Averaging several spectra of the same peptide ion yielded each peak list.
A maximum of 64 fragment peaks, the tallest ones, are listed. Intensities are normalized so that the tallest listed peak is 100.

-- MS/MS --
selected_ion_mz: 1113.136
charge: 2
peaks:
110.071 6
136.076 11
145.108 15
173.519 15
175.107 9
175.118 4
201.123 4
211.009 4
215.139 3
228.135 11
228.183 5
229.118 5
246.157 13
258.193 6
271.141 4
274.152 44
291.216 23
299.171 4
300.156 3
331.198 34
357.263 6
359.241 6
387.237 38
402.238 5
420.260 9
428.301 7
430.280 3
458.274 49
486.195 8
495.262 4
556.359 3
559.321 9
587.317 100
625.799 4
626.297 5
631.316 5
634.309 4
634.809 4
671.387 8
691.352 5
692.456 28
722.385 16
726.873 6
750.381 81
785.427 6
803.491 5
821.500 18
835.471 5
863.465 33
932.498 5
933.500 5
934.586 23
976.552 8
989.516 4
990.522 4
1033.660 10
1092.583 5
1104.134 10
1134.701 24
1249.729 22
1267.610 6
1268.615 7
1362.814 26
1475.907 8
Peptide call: (+144.10)-EIAEYIIDTVLEK(+144.10)EK(+144.10) [0.99]
Modifications: an iTRAQ 4-plex tag on the N-terminus, an iTRAQ 4-plex tag on K13 and an iTRAQ 4-plex tag on K15
Intensity explained: 74%
Bonds covered: 14 of 14
Stretches of unproven order: none
What each peak is:
imm Y 136.076
intact tag 145.108
internal-TV 201.123
internal-ID 229.118
a1 246.157
b1 274.152
y1 291.216
a2 359.241
b2 387.237
y2 420.260
a3 430.280
b3 458.274
a4 559.321
b4 587.317
y3 692.456
a5 722.385
b5 750.381
y4-H2O 803.491
y4 821.500
a6 835.471
b6 863.465
y5 934.586
b7 976.552
y6 1033.660
precursor-H2O^2 1104.134
y7 1134.701
y8 1249.729
y9 1362.814
y10 1475.907

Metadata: The sample was prepared from Plasmodium falciparum. Fragmentation used: HCD.